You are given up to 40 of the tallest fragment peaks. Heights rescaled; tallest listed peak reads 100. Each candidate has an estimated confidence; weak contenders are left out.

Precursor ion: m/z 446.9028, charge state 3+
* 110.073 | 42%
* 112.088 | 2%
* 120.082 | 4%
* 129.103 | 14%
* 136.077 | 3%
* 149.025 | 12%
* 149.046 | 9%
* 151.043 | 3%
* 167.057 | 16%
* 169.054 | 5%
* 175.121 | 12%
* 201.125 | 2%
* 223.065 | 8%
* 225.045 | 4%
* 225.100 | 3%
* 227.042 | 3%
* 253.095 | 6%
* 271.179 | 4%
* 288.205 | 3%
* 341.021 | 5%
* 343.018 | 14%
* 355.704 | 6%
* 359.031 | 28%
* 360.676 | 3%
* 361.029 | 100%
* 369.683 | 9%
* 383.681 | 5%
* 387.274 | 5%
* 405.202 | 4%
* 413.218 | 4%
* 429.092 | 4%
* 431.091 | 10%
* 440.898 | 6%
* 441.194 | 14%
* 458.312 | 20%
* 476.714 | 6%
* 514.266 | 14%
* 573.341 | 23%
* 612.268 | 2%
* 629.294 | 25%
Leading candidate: REIDDHDAVLR (0.99)
Formula: C55H91N19O20; Bond coverage: 7 of 10; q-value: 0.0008; Protein: Beta-galactoside alpha-2,6-sialyltransferase 1 (ST6GAL1, P15907); Position in protein: 200-210; Organism: Homo sapiens; Order not fixed by the main ion series: R1-D4
Labelled peaks: 110.073 imm(H), 112.088 imm(R-17), 175.121 y(1), 225.100 internal DH-28, 253.095 internal DH, 271.179 y(2)-17, 288.205 y(2), 355.704 y(6)(2+), 383.681 b(6)(2+), 387.274 y(3), 413.218 y(7)(2+), 440.898 prec-18(3+), 441.194 b(7)(2+), 458.312 y(4), 476.714 b(8)(2+), 514.266 b(4), 573.341 y(5), 612.268 b(5)-17, 629.294 b(5)

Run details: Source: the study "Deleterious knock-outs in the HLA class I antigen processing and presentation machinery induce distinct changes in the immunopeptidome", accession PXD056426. The origin of the sample is Homo sapiens. Experimental condition: strain: HAP1; material: cultured cells; extract: HLA class I immunopeptides (W6/32 immunoprecipitation). Proteolytic digestion was not part of the sample preparation. These are HCD spectra acquired on Q Exactive HF.